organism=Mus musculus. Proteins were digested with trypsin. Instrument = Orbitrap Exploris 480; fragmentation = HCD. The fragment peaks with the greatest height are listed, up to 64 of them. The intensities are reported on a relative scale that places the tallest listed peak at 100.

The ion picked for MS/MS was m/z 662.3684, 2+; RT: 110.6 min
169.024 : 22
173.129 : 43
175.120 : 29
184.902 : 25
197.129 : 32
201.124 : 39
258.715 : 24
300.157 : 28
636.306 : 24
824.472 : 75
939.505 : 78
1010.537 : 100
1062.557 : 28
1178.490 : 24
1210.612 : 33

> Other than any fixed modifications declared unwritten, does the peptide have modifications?
No reportable modification.

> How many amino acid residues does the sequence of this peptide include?
It has 11 residues.

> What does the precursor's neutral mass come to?
1322.722 Da, where the mass equals 2 times (m/z − 1.00728).

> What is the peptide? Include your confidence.
1. LSIADYPLYLR | high

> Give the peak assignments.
{"175.120": "y1", "824.472": "y6", "939.505": "y7", "1010.537": "y8", "201.124": "b2", "173.129": "a2", "300.157": "int. IAD"}

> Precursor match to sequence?
m/z (calc) = 662.3690; error = -0.9 ppm.